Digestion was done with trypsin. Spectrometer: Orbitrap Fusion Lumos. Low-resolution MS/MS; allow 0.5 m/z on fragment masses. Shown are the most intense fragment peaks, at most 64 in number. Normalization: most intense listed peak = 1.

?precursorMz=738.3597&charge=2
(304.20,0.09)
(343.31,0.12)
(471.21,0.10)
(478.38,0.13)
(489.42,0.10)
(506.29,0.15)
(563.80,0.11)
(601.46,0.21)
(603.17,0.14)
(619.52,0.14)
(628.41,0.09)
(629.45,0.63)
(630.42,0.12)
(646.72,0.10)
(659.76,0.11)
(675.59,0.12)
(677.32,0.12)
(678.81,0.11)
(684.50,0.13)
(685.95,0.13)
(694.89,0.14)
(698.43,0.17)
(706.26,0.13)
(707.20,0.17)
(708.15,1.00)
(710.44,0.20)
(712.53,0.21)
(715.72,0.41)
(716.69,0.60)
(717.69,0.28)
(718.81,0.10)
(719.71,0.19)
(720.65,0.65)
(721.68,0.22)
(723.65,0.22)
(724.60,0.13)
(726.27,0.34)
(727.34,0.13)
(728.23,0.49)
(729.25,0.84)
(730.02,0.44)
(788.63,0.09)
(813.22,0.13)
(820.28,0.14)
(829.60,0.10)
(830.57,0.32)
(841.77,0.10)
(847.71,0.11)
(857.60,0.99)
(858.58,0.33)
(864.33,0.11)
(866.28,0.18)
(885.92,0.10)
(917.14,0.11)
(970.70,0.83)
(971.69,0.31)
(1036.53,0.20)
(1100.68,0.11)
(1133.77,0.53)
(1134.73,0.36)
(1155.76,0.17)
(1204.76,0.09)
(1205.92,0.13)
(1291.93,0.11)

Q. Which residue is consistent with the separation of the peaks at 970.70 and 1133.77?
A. The observed gap, 163.07, agrees with the residue mass of tyrosine (Y), 163.06.

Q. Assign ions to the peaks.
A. 304.20 [y2] | 629.45 [y5] | 857.60 [y7] | 970.70 [y8] | 1133.77 [y9] | 1204.76 [y10] | 603.17 [y10^2+] | 1291.93 [y11] | 646.72 [y11^2+] | 343.31 [b4] | 506.29 [b5] | 619.52 [b6] | 847.71 [b8] | 601.46 [b6-H2O] | 829.60 [b8-H2O] | 830.57 [b8-NH3] | 1155.76 [b11-NH3] | 478.38 [a5] | 729.25 [precursor-H2O^2+] | 630.42 [y5 M+1] | 858.58 [y7 M+1] | 971.69 [y8 M+1] | 1134.73 [y9 M+1]

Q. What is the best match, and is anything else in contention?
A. SPSAYLNNPVEER 99%

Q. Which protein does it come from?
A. Neutral ceramidase (SELMODRAFT_167350, D8R2M6), residues 181 to 193; the same sequence is also encoded elsewhere (other genes: 1).

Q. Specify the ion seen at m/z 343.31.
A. The peak at m/z 343.31 is b4: the first 4 residues (SPSA), charge 1+.